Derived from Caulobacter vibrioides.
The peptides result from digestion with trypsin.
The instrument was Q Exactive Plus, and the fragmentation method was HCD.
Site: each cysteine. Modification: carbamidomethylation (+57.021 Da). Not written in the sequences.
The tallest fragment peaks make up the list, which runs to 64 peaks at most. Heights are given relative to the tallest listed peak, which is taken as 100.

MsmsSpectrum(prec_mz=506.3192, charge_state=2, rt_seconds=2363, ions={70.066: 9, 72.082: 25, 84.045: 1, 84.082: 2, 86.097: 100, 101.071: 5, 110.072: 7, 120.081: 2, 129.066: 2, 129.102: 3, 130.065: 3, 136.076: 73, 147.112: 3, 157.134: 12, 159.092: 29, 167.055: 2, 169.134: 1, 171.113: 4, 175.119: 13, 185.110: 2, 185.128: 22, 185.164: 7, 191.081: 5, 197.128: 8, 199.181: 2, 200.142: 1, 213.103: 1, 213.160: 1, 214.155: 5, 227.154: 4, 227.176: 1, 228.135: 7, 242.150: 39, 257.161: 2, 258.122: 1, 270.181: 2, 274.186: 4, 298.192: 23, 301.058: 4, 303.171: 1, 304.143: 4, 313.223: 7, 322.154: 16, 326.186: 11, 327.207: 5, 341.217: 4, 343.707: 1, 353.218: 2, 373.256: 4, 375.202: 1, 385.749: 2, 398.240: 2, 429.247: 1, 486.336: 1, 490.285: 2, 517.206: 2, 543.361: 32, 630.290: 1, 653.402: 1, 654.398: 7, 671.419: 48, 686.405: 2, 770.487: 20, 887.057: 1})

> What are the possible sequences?
AGLVQGLVVR
Certainty: near certain
Not ruled out: none

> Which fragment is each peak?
{"72.082": "V immonium", "84.045": "Q-NH3 immonium", "86.097": "L/I immonium", "101.071": "a(2)+", "129.066": "b(2)+", "171.113": "internal GL", "175.119": "y(1)+", "185.164": "internal LV-CO", "213.160": "internal LV", "214.155": "a(3)+", "228.135": "internal VQ", "242.150": "b(3)+", "257.161": "y(2)-NH3+", "270.181": "internal GLV", "274.186": "y(2)+", "313.223": "a(4)+", "341.217": "b(4)+", "373.256": "y(3)+", "385.749": "y(7)++", "398.240": "internal GLVQ", "486.336": "y(4)+", "543.361": "y(5)+", "654.398": "y(6)-NH3+", "671.419": "y(6)+", "770.487": "y(7)+"}
Apparently also in the isolation window: HYDTILSPVITEK (3+, m/z 505.94): y(1)+ 147.112, y(4)+ 490.285, b(4)+ 517.206, b(5)+ 630.290, y(6)+ 686.405